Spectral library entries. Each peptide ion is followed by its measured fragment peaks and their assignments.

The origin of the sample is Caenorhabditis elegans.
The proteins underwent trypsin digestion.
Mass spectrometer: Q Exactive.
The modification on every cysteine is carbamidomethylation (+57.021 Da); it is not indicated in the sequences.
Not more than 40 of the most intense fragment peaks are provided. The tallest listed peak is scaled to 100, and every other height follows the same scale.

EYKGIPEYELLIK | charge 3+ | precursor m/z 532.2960
129.1023 60 y1-H2O
136.0756 79 immonium Y
147.1127 43 y1
157.1334 27
185.1285 16
199.1075 26 internal PE-CO
227.1022 47 internal PE
243.1338 13 internal EL
247.1076 11
258.1448 11
260.1964 36 y2
265.1179 18 a2
273.1574 21
293.1123 26 b2
299.2080 10 internal KGI
330.6891 17
356.2180 15 internal ELL
373.2801 22 y3
406.1965 30 internal YEL
442.2066 14
460.2184 42 b4-H2O
478.2308 19 b4
486.3642 38 y4
493.7810 21 y8-H2O^2
502.7869 44 y8^2
517.2313 10
519.2806 20 internal YELL
545.3083 46
563.3199 13 a5
573.3027 100 b5-H2O
591.3132 33 b5
615.4069 48 y5
704.3332 24
739.8559 12
745.3758 10 internal PEYELL
778.4695 77 y6
799.3979 20 b7-H2O
889.5013 16 y7-H2O
907.5118 30 y7
1004.5604 10 y8
Estimated confidence: 99%

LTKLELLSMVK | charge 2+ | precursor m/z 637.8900
120.0810 34
129.1023 100 y1-H2O
136.0757 27
147.1131 27 y1
187.1080 23
210.0250 17
230.1497 11
244.1638 6
246.1809 6 y2
283.1426 6
290.1155 3
325.2219 3 b3-H2O
343.2029 4
355.1978 3
377.1468 4
417.0312 3
428.0331 5
456.3155 12 b4
464.2513 13 y4
522.3099 5 y9-NH3^2
530.8243 32 y9^2
560.3445 3
577.3403 3 y5
581.3498 14 y10^2
586.3442 4
629.3976 3
670.3799 3
690.4193 5 y6
698.4445 5 b6
726.0086 3
732.9819 3
750.3781 3
785.4126 5
819.4625 26 y7
826.4023 14
872.4575 14
932.5452 32 y8
997.7926 3
1060.6364 3 y9
1061.6376 4 y9 isotope
Estimated confidence: 99%

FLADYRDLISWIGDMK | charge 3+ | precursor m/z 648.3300
136.0758 5 immonium Y
147.1124 10 y1
159.0915 22 immonium W
185.1650 5
210.0257 26
233.1648 100 a2
246.1236 4 internal SW-CO
261.1602 31 b2
274.1174 9 internal SW
278.1521 57 y2
332.1931 4 b3
349.7616 4
369.1867 8
444.3087 9
450.2013 32 y4
462.3242 18
484.2586 5
563.2834 27 y5
595.3771 5
613.3839 15
629.3763 8
631.3980 45
734.3476 8
740.8724 5
748.8820 72 y12^2
806.4030 16 y13^2
836.3925 35 y7
841.9133 84 y14^2
847.4254 7
881.4173 17 b7
898.4533 26 y15^2
935.4601 6
949.5081 6
994.4998 9 b8
1120.5469 8
1194.6188 6 b10
1219.6044 8
1233.6329 7
1405.6517 14
1518.7632 6
Estimated confidence: 99%